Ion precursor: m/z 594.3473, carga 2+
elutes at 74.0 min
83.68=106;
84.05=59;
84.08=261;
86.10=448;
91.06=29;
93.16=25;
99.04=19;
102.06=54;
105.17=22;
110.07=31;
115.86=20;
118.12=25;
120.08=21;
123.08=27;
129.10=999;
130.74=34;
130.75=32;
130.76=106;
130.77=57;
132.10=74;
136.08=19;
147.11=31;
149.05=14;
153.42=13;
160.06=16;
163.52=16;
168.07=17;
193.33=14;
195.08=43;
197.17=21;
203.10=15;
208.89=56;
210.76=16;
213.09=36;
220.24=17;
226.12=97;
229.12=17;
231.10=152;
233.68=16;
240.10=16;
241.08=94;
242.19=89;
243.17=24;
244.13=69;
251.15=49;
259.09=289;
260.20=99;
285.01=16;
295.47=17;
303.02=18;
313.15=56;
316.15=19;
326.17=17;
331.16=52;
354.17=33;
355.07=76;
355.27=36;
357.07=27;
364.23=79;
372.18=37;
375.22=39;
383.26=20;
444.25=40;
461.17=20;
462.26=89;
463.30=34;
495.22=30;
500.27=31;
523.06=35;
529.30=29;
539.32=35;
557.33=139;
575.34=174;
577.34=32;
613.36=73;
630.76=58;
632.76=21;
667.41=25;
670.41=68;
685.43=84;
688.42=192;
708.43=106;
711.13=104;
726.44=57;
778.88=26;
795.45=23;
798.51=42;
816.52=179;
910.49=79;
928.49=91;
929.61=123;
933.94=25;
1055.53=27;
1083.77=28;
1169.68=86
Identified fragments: 132.10 = y1 +L, 260.20 = y2 +K, 375.22 = y3 +D, 462.26 = y4 +S, 575.34 = y5 +L, 688.42 = y6 +L, 816.52 = y7 +K, 929.61 = y8 +I, 259.09 = b2 +EE, 372.18 = b3 +I, 500.27 = b4 +K, 613.36 = b5 +L, 726.44 = b6 +L, 928.49 = b8 +SD, 242.19 = y2-H2O, 243.17 = y2-NH3, 444.25 = y4-H2O, 557.33 = y5-H2O, 670.41 = y6-H2O, 798.51 = y7-H2O, 241.08 = b2-H2O, 354.17 = b3-H2O, 708.43 = b6-H2O, 910.49 = b8-H2O, 102.06 = a1, 231.10 = a2, 244.13 = int(DK), 313.15 = int(SDK-H2O), 316.15 = int(LSD), 331.16 = int(SDK), 355.27 = int(IKL), 84.05 = imm(E-H2O), 84.08 = imm(K-NH3), 86.10 = imm(L/I)
Call: EEIKLLSDKL, very strong
Mods: none | Theoretical neutral mass: 1186.6809 Da | Error: -0.7 ppm | Backbone bonds with an ion: 8 of 9 | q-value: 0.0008 | From protein: Tropomyosin alpha-4 chain (TPM4, P67936) | Location: 187-196 | Observed mass: 1186.680 Da

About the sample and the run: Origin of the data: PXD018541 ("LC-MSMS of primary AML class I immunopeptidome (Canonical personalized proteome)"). The sample was obtained from Homo sapiens. Protease: none. The instrument in this experiment was Q Exactive HF.